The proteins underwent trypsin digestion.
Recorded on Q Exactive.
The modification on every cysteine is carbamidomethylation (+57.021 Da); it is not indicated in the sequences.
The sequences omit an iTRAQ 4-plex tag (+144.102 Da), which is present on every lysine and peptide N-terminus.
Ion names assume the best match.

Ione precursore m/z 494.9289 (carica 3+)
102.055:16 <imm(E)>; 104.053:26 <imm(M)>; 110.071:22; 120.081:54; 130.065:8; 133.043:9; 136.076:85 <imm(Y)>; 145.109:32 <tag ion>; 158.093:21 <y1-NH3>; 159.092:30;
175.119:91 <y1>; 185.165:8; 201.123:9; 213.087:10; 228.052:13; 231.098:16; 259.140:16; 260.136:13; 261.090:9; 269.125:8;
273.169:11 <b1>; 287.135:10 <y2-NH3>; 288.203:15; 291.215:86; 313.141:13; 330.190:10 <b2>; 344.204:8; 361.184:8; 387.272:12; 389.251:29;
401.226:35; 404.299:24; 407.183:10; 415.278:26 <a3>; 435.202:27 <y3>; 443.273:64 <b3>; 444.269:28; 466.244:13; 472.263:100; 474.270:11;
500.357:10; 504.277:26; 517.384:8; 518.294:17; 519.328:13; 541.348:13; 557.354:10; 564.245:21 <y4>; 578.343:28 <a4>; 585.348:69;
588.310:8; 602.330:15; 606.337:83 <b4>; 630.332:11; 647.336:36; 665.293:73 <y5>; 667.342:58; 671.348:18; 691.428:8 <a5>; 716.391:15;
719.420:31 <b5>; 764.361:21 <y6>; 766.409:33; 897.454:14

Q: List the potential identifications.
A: QGLYLVTEMER
Assignment confidence: very high, 99%
Could also be: none

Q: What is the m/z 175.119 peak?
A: m/z 175.119 is due to y1, that is, the last residue (R), charge 1+.

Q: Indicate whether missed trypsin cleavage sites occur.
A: No.

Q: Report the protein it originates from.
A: Neuroblastoma amplified sequence (Nbas, E9Q411), residues 490 to 500.

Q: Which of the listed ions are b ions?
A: b1, b2, b3, b4 and b5.